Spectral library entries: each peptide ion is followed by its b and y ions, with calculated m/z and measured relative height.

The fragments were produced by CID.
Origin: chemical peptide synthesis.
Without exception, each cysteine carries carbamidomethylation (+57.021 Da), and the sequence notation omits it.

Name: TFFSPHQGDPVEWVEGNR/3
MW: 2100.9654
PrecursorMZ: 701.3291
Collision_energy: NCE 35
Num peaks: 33
249.123 14 b2
346.183 17 y3
396.192 6 b3
423.201 3 b7²⁺
445.212 23 y7²⁺
475.226 29 y4
483.224 3 b4
509.225 9 b9²⁺
543.272 17 y9²⁺
557.751 11 b10²⁺
574.294 23 y5
580.277 3 b5
600.786 11 y10²⁺
607.285 14 b11²⁺
629.297 6 y11²⁺
671.807 34 b12²⁺
693.326 46 y12²⁺
760.374 51 y6
761.855 20 y13²⁺
764.846 11 b13²⁺
810.382 20 y14²⁺
814.381 29 b14²⁺
845.394 20 b7
853.898 9 y15²⁺
878.902 9 b15²⁺
889.416 17 y7
902.416 3 b8
907.413 3 b16²⁺
927.432 100 y16²⁺
964.434 9 b17²⁺
1017.442 11 b9
1085.537 6 y9
1213.564 6 b11

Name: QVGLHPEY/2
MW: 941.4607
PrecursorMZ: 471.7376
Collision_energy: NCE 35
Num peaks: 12
182.081 100 y1
228.134 15 b2
358.174 33 y6²⁺
381.201 35 b7²⁺
398.240 4 b4
408.177 58 y3
535.299 18 b5
545.235 38 y4
632.352 4 b6
658.320 4 y5
715.341 80 y6
761.394 16 b7

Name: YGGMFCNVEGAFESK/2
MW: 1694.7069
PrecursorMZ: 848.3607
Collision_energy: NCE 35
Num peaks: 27
278.114 15 b3
363.187 12 y3
409.154 9 b4
510.256 55 y4
556.222 15 b5
570.753 6 y10²⁺
581.293 12 y5
638.314 76 y6
644.287 12 y11²⁺
709.808 6 y12²⁺
716.253 9 b6
738.318 15 y13²⁺
766.829 12 y14²⁺
767.357 100 y7
830.296 58 b7
866.425 27 y8
929.364 21 b8
980.468 48 y9
1058.407 24 b9
1115.428 6 b10
1140.499 85 y10
1186.466 27 b11
1287.567 73 y11
1333.534 15 b12
1418.608 3 y12
1462.577 18 b13
1549.609 6 b14

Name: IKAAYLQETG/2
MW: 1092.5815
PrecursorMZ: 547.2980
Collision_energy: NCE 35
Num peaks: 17
177.087 13 y2
242.186 29 b2
306.130 20 y3
313.223 4 b3
384.261 28 b4
394.737 2 b7²⁺
434.188 63 y4
459.258 8 b8²⁺
490.756 3 y9²⁺
509.782 74 b9²⁺
660.408 100 b6
710.336 44 y6
781.373 5 y7
788.466 51 b7
852.410 40 y8
917.509 57 b8
980.505 5 y9

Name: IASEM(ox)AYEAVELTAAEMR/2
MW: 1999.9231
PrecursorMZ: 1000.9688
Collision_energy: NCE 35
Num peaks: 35
306.159 6 y2
401.203 2 b4
435.202 15 y3
506.239 19 y4
545.782 2 y10²⁺
548.238 9 b5
577.276 36 y5
610.303 1 y11²⁺
619.276 8 b6
678.324 63 y6
727.353 3 y13²⁺
782.339 9 b7
791.408 38 y7
800.871 2 y14²⁺
865.392 4 y15²⁺
908.908 13 y16²⁺
911.382 28 b8
920.451 100 y8
944.427 8 y17²⁺
982.419 73 b9
1019.519 54 y9
1081.487 30 b10
1090.556 69 y10
1210.530 25 b11
1219.599 56 y11
1323.614 23 b12
1382.662 34 y12
1424.661 23 b13
1453.699 20 y13
1495.698 5 b14
1566.736 7 b15
1600.734 14 y14
1695.778 7 b16
1816.809 3 y16
1826.819 2 b17

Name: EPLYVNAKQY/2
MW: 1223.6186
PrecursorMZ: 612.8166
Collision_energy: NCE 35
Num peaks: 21
182.081 20 y1
310.140 26 y2
312.161 1 y5²⁺
340.187 2 b3
438.235 45 y3
443.227 8 y7²⁺
458.250 11 b8²⁺
499.769 23 y8²⁺
503.250 7 b4
509.272 32 y4
522.280 23 b9²⁺
548.295 9 y9²⁺
602.318 5 b5
623.315 100 y5
716.361 2 b6
722.383 93 y6
787.398 3 b7
885.446 38 y7
915.493 16 b8
998.531 4 y8
1043.552 10 b9

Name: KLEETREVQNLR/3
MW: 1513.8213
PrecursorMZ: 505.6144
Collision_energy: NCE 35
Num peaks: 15
175.119 2 y1
242.186 2 b2
371.229 1 b3
402.246 2 y3
457.762 2 y7²⁺
500.271 14 b4
508.286 6 y8²⁺
530.305 4 y4
572.807 12 y9²⁺
614.320 2 b10²⁺
629.373 4 y5
637.328 62 y10²⁺
670.862 2 b11²⁺
693.870 100 y11²⁺
758.416 3 y6

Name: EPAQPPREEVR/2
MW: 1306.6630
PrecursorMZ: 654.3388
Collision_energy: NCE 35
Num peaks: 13
274.187 23 y2
403.230 2 y3
441.743 3 y7²⁺
505.773 3 y8²⁺
532.273 1 y4
541.291 6 y9²⁺
589.817 100 y10²⁺
620.304 1 b6
776.405 2 b7
882.479 4 y7
905.448 7 b8
1034.490 23 b9
1133.559 3 b10